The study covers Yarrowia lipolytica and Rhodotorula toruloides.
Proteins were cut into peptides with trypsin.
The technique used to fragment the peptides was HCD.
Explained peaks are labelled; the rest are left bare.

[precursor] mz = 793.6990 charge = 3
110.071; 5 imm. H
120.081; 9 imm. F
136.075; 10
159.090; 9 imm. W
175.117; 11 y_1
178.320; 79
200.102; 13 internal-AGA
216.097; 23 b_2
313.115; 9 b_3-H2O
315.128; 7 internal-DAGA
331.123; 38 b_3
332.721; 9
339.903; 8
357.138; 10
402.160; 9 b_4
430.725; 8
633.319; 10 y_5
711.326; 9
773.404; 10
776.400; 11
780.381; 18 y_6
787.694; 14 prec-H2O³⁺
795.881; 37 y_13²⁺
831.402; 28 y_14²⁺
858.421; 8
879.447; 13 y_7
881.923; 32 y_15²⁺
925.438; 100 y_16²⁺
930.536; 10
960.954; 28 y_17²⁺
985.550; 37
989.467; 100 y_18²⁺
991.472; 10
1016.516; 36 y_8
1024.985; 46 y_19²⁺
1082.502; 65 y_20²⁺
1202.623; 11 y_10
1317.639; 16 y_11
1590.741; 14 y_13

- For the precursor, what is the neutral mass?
  2378.075 Da, which is the difference m/z − 1.00728 multiplied by 3.

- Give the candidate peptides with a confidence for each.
  TNDAGASTASWDSVHVFESLER
Posterior probability: 99%
Close rivals: none close

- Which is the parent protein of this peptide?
  F-actin-capping protein subunit beta (RHTO0S_01e07976g, A0A061AKJ2, Rhodotorula toruloides), residues 136 to 157 (shared; other genes: 1).

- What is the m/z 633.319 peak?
  The annotation at m/z 633.319 is y_5, which stands for the last 5 residues (ESLER), charge 1+.

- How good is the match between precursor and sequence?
  The mass error is -1.0 ppm, as the calculated m/z is 793.6998.